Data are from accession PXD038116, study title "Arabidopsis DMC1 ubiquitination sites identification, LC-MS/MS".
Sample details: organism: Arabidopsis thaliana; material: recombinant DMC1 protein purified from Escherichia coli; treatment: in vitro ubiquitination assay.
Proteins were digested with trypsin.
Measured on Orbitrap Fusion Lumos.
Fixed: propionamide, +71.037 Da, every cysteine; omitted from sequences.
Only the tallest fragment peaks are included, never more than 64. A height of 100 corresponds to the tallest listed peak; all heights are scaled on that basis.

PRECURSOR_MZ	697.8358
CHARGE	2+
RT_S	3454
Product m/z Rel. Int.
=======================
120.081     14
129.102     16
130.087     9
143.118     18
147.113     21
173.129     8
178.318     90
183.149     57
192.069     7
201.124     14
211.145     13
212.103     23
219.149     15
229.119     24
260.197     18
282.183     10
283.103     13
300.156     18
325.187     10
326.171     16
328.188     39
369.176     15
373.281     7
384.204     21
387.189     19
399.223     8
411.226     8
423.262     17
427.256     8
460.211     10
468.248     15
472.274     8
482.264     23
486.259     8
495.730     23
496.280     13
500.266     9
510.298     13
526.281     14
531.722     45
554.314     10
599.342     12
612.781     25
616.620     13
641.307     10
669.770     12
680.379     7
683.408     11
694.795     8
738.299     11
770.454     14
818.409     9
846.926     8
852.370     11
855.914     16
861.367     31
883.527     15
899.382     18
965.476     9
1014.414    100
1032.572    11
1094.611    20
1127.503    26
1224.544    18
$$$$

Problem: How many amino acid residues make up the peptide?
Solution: The peptide is 12 residues long.

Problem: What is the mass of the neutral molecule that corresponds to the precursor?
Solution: 1393.657 Da, from (m/z − 1.00728) × 2.

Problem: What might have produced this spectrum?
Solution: GIPIDEEDFFGR (confidence 99%)

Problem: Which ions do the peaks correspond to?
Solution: 120.081 (imm. F); 143.118 (a2); 326.171 (int. PID); 496.280 (b5); 526.281 (y4); 612.781 (y10²⁺); 641.307 (y5); 899.382 (y7); 1014.414 (y8); 1127.503 (y9); 1224.544 (y10)

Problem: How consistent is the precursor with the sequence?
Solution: Taking 697.8330 as the calculated m/z, the error equals +4.0 ppm.

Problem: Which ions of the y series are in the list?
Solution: y4, y5, y7, y8, y9 and y10.

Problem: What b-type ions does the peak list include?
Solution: b5.

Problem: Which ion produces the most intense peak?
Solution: The peak at m/z 1014.414 is assigned to y8, which represents the last 8 residues (DEEDFFGR), charge 1+.